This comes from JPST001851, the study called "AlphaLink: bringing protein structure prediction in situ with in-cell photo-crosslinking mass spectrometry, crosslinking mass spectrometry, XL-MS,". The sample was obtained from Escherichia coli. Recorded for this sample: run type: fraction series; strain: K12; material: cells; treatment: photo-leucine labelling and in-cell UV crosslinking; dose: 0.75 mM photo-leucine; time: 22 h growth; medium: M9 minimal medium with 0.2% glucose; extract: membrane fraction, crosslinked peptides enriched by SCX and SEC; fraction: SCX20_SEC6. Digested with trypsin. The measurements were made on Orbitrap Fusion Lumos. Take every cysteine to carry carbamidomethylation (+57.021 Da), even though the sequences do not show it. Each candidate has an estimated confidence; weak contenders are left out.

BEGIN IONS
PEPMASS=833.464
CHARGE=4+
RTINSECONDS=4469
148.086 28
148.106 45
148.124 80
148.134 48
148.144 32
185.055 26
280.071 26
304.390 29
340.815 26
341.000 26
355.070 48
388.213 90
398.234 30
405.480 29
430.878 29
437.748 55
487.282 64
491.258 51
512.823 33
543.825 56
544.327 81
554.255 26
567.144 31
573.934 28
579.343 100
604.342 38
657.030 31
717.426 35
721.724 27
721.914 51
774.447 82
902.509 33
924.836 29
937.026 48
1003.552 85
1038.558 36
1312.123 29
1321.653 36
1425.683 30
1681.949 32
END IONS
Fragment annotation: y5 (491.26) | y6 +I (604.34) | y7 +I (717.43) | y8 +G (774.45) | y9 +Q (902.51) | y10 +T (1003.55) | b7 2+ (388.21) | b8 2+ +V (437.75) | b9 2+ +V (487.28) | b10 2+ +L (543.83) | b11 2+ +A (579.34)
Best candidate: RVPHIGDVVLAIGNPYNLGQTITQGIISATGR
Probability: 0.90
Modified residues: none | Molecular formula: C147H244N44O44 | Calculated mass: 3329.8208 Da | Explained intensity: 40% | Measured neutral mass: 3329.827 Da